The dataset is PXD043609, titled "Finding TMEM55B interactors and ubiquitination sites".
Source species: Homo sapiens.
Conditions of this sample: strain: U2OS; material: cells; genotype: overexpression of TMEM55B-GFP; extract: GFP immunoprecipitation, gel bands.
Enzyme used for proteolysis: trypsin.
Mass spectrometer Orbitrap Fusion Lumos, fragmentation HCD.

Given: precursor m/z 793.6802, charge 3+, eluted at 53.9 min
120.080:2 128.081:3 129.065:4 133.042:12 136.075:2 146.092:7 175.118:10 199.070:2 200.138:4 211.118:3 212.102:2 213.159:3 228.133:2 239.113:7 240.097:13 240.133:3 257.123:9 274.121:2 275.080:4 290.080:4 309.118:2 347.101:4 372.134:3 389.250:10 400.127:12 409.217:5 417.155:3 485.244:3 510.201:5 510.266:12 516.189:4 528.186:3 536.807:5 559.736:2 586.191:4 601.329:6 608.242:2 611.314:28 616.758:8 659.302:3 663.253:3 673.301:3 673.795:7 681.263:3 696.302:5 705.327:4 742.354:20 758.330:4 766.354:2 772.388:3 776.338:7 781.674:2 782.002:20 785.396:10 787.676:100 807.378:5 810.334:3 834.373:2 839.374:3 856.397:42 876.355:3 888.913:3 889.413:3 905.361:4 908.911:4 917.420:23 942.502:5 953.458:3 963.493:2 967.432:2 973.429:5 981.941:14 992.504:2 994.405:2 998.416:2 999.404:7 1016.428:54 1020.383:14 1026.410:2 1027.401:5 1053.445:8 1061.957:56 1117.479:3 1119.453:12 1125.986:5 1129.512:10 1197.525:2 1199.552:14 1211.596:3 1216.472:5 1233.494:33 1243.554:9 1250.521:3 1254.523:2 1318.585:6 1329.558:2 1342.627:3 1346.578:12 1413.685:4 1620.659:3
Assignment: QQC(cam)EGYRDVNIC(cam)NMTTSFR (confidence 99%)
PTMs: carbamidomethylation on C3 and carbamidomethylation on C12 | Monoisotopic mass: 2378.0202 Da | Share of listed intensity explained: 77% | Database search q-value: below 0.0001 | Taxon: Homo sapiens | Neutral mass: 2378.019 Da | Order not fixed by the main ion series: R7-D8, S17-F18
Peak identities: 787.68 prec-H2O+++ | 1061.96 y17++ | 1016.43 y8 | 856.40 y7 | 1233.49 b10-NH3 | 611.31 y5 | 917.42 y15++ | 742.35 y6 | 981.94 y16++ | 1020.38 b8-NH3 | 240.10 b2-NH3 | 133.04 C(cam) immonium | 510.27 y4 | 1346.58 b11-NH3 | 400.13 b3-NH3 | 1119.45 b9-NH3 | 1129.51 y9 | 175.12 y1 | 257.12 b2 | 1243.55 y10 | 1053.45 y17-NH3++ | 616.76 b10-H2O++ | 239.11 b2-H2O | 673.80 b11-NH3++ | 999.40 y8-NH3 | 1125.99 y18++ | 510.20 b8-H2O++ | 409.22 y3 | 807.38 y13++ | 973.43 y16-NH3++ | 908.91 y15-NH3++ | 275.08 int C(cam)N | 290.08 int C(cam)E | 586.19 b5-NH3 | 347.10 int C(cam)EG | 200.14 int NI-CO | 905.36 b7-NH3 | 1117.48 y18-NH3++ | 1250.52 b10 | 889.41 y14++ isotope | 673.30 b11-H2O++ | 1342.63 y11 | 417.16 b3 | 888.91 y14++ | 810.33 b13-H2O++ | 876.36 b14-NH3++ | 528.19 b4-H2O | 485.24 int RDVN | 839.37 y7-NH3 | 1620.66 b13-NH3 | 998.42 y8-H2O | 136.08 Y immonium | 274.12 int IC(cam) | 120.08 F immonium | 228.13 int NI | 559.74 b9-H2O++